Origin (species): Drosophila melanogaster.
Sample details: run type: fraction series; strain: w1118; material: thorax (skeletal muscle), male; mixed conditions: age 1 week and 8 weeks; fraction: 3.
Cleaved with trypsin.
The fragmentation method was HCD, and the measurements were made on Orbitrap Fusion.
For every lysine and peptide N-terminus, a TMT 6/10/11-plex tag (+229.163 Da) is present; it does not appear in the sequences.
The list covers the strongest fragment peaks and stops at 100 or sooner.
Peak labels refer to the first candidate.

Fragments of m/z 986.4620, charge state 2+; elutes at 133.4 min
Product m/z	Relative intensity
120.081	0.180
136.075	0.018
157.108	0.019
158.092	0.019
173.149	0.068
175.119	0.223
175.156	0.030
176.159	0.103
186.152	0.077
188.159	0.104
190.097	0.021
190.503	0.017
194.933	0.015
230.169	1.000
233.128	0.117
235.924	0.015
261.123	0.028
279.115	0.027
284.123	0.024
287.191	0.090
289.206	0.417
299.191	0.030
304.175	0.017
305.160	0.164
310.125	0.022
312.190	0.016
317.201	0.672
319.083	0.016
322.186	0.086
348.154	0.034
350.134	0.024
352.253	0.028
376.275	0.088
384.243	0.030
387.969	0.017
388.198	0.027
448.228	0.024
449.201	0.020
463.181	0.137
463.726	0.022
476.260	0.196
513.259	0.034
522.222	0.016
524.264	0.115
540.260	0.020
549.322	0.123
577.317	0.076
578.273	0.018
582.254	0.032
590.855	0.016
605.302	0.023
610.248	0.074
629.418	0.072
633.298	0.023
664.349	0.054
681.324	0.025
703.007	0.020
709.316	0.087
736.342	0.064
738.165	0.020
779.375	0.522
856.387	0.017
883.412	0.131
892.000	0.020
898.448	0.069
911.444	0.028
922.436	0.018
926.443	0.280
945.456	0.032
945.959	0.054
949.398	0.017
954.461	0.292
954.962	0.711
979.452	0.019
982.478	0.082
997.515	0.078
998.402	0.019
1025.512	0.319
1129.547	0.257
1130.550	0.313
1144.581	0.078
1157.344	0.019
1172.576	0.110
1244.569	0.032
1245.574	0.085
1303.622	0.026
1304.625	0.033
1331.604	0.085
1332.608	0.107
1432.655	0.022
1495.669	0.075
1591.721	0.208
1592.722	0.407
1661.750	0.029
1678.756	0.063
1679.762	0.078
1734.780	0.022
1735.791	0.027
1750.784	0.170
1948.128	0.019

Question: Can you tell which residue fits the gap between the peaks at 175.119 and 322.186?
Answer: Here the gap is 147.067, a match for phenylalanine (F) with its residue mass of 147.068.

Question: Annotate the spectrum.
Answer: imm(F) at 120.081 | imm(Y) at 136.075 | y1-H2O at 157.108 | y1-NH3 at 158.092 | y1 at 175.119 | whole tag at 230.169 | a1 at 289.206 | y2-H2O at 304.175 | y2-NH3 at 305.160 | b1 at 317.201 | y2 at 322.186 | internal PYS at 348.154 | internal SDF at 350.134 | internal SDFV at 449.201 | internal PYSD at 463.181 | y4-CH4SO at 476.260 | y4 at 540.260 | a3 at 549.322 | b3 at 577.317 | y5-CH4SO at 605.302 | internal PYSDF at 610.248 | b4 at 664.349 | internal PYSDFV at 709.316 | y6-CH4SO at 736.342 | b5 at 779.375 | y7-CH4SO at 883.412 | a6 at 898.448 | b6 at 926.443 | p-CH4SO^2 at 954.461 | y8-CH4SO at 982.478 | a7 at 997.515 | b7 at 1025.512 | y9-CH4SO at 1129.547 | y9-CH4SO+i at 1130.550 | a8 at 1144.581 | b8 at 1172.576 | y10-CH4SO at 1244.569 | b9 at 1303.622 | b9+i at 1304.625 | y11-CH4SO at 1331.604 | y11-CH4SO+i at 1332.608 | b10 at 1432.655 | y13-CH4SO at 1591.721

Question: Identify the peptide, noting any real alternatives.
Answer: SPYSDFVFMEAM[+15.9949]FR 0.85; or SPYSDFVFM[+15.9949]EAMFR 0.15

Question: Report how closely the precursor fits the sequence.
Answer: theoretical_mz=986.4628; error=-0.8 ppm.

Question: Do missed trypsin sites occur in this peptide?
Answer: No.